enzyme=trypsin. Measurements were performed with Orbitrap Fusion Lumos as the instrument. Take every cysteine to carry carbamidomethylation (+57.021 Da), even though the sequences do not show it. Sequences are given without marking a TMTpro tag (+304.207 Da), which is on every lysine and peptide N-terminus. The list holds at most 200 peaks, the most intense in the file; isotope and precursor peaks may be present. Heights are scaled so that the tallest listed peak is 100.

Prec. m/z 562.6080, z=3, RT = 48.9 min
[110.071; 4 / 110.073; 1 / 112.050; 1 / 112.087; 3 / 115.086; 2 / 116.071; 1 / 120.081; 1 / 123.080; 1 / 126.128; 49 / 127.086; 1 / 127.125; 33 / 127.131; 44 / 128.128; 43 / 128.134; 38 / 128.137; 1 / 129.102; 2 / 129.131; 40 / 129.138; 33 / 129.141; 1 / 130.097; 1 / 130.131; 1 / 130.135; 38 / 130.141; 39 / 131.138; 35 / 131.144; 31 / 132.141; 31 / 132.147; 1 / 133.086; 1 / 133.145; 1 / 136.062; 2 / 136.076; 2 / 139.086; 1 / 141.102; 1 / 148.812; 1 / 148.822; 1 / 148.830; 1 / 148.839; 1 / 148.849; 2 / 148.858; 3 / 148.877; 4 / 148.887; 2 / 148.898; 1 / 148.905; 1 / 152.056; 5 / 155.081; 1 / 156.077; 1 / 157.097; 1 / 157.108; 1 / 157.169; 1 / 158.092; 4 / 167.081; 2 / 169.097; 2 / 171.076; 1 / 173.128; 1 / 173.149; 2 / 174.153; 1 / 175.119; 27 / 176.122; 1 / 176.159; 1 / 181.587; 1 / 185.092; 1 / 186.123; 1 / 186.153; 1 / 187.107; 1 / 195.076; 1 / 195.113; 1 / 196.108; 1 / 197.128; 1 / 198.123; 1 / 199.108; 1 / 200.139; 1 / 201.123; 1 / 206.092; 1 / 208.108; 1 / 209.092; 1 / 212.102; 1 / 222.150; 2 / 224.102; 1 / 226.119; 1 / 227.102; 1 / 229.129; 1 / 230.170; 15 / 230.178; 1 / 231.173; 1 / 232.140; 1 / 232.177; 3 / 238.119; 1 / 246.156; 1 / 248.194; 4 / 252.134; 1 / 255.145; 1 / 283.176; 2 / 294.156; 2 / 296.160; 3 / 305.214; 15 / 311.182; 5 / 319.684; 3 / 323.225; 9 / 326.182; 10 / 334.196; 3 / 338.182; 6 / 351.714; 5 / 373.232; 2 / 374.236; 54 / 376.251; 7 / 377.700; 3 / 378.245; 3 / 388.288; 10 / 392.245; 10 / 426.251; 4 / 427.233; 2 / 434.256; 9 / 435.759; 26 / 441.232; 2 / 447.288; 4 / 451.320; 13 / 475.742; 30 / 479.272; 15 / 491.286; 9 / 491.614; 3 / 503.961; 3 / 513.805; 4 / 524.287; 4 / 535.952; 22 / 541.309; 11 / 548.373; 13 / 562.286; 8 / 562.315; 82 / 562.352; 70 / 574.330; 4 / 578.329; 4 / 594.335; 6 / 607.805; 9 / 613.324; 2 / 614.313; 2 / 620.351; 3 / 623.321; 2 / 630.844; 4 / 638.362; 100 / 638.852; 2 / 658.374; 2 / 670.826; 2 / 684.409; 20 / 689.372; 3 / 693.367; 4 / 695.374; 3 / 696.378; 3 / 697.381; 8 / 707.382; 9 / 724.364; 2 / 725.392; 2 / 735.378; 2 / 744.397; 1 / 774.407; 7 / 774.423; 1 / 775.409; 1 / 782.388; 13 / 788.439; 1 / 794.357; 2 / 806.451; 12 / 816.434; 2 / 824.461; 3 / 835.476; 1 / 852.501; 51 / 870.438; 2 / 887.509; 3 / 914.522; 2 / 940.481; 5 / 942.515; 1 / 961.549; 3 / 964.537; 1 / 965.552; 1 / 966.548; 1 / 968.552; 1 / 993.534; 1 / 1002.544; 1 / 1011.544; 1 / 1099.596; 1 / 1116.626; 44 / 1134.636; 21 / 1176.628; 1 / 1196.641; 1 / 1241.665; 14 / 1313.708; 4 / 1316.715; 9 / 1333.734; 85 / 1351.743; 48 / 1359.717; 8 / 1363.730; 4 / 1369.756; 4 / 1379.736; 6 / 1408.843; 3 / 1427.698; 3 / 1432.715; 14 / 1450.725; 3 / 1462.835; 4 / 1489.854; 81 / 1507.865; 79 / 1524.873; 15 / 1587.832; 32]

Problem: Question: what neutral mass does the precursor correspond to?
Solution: M = (m/z − 1.00728) × 3 = 1684.802 Da.

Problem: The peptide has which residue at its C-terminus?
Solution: R, arginine.

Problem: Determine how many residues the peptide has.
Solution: Its length is 12 residues.

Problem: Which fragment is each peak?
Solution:
112.087 immonium R-NH3
126.128 tag reporter
127.125 tag reporter
127.131 tag reporter
128.128 tag reporter
128.134 tag reporter
128.137 tag reporter
129.131 tag reporter
129.138 tag reporter
129.141 tag reporter
130.131 tag reporter
130.135 tag reporter
130.141 tag reporter
131.138 tag reporter
131.144 tag reporter
132.141 tag reporter
132.147 tag reporter
133.145 tag reporter
157.108 y1-H2O
158.092 y1-NH3
175.119 y1
176.122 y1 13C
229.129 y2-NH3
246.156 y2
296.160 int. PPT
305.214 cleaved tag
311.182 int. PGR
319.684 y6++
326.182 y3-NH3
392.245 b5-H3PO4++
427.233 y4-NH3
441.232 b5++
475.742 b6-H3PO4++
524.287 y5-NH3
541.309 y5
607.805 y11++
620.351 y6-H2O
623.321 b9-H3PO4++
638.362 y6
684.409 b4-H3PO4
707.382 y7-H3PO4
782.388 b4
806.451 y8-H3PO4
1116.626 y11-H3PO4

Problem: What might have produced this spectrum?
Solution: S[Phospho]PGRVS[Phospho]PPTPAR
Chance of being right: 0.99

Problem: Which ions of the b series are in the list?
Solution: b4 and b5.

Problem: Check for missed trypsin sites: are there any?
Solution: Yes, 1; the enzyme did not cut after R4.

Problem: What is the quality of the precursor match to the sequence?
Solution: Using the theoretical m/z of 562.6081, one obtains an error of -0.1 ppm.

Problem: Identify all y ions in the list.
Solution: y1, y2, y5, y6 and y11.